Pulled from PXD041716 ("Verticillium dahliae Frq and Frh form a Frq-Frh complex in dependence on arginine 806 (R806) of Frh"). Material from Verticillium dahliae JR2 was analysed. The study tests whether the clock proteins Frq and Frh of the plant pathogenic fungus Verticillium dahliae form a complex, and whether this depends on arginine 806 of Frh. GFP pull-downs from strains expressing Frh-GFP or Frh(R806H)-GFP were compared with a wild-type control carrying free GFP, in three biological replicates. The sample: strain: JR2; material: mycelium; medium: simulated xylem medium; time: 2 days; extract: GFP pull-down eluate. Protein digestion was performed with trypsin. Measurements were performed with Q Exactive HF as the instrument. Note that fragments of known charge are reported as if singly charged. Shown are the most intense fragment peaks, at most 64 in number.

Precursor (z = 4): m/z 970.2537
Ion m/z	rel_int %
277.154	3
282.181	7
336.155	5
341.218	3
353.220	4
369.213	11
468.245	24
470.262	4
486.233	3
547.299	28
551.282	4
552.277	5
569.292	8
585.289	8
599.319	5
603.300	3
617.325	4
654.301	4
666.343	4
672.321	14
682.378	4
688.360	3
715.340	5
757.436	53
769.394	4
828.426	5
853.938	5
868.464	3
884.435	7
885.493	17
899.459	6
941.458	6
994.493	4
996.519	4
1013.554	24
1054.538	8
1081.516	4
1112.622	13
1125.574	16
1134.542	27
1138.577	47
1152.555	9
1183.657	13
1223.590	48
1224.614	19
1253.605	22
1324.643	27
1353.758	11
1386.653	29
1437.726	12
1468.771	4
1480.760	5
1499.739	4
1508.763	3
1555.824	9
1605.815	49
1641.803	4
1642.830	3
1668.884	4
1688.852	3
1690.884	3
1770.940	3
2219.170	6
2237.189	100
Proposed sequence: PSAITDSPPQSAAYLAAPPTTATLSDGLAVQQPLPQFR, 0.99
Modified residues: none; Chemical formula: C173H273N45O56; Monoisotopic mass: 3876.9898 Da; Error: -1.1 ppm; Explained intensity: 61%; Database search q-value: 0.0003; Specificity: one end was not made by the enzyme; Order not shown by the fragments: P1-I4, P8-Q10, P18-L24, S25-D26, G27-L28, P33-L34, P35-R38
Annotated peaks:
- y4, 547.299
- y6, 757.436
- y7, 885.493
- y8, 1013.554
- y9, 1112.622
- y10, 1183.657
- y12, 1353.758
- y14, 1555.824
- y21, 2237.189
- b4, 369.213
- b5, 470.262
- b6, 585.289
- b7, 672.321
- b10, 994.493
- b11, 1081.516
- b12, 1152.555
- b13, 1223.590
- b14, 1386.653
- b15, 1499.739
- b17, 1641.803
- y7-NH3, 868.464
- y8-NH3, 996.519
- y21-H2O, 2219.170
- b12-H2O, 1134.542
- a4, 341.218
- int YL, 277.154
- int LAAP, 353.220
- int PPTTA, 468.245
- int PPQSAA, 552.277
- int PPTTAT, 569.292